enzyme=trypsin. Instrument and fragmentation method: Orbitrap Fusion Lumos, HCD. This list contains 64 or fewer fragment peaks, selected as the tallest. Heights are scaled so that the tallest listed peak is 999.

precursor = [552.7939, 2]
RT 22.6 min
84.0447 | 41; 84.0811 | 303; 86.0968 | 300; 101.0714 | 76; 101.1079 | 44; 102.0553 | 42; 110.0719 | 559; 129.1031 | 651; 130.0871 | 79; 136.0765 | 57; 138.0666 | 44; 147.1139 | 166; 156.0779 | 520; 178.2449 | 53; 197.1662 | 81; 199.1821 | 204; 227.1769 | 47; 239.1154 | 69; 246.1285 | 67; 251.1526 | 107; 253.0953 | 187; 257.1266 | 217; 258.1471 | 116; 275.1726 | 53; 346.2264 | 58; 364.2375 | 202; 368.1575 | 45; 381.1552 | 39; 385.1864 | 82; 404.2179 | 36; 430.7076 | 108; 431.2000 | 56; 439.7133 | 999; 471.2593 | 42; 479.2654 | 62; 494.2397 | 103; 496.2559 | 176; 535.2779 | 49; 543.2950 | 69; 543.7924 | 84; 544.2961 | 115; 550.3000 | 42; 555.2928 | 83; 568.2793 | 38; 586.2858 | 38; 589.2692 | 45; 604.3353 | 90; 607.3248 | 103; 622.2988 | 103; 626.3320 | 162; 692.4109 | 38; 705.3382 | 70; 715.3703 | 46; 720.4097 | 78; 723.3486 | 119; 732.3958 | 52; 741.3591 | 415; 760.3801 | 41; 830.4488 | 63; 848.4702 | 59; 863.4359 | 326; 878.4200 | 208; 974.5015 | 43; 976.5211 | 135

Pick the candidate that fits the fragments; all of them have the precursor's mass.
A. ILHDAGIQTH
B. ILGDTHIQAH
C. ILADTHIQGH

ILHDAGIQTH, labeled A. Counting the matched b and y ions gives 16 for A, 5 for B and 5 for C.

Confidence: 99%
Fragment annotation:
immonium Q-NH3 84.04
immonium L/I 86.10
immonium Q 101.07
immonium H 110.07
y1-H2O 138.07
y1 156.08
a2 199.18
b2 227.18
y2-H2O 239.12
internal-LH 251.15
internal-HD 253.10
y2 257.13
b3-H2O 346.23
b3 364.24
y3-NH3 368.16
internal-HDAG 381.16
y3 385.19
y8-H2O 2+ 430.71
y8-NH3 2+ 431.20
y8 2+ 439.71
b4 479.27
y9 2+ 496.26
parent-H2O 2+ 543.79
b5 550.30
y5 555.29
b6 607.32
y6 626.33
a7 692.41
b7 720.41
y7-H2O 723.35
y7 741.36
b8 848.47
y8 878.42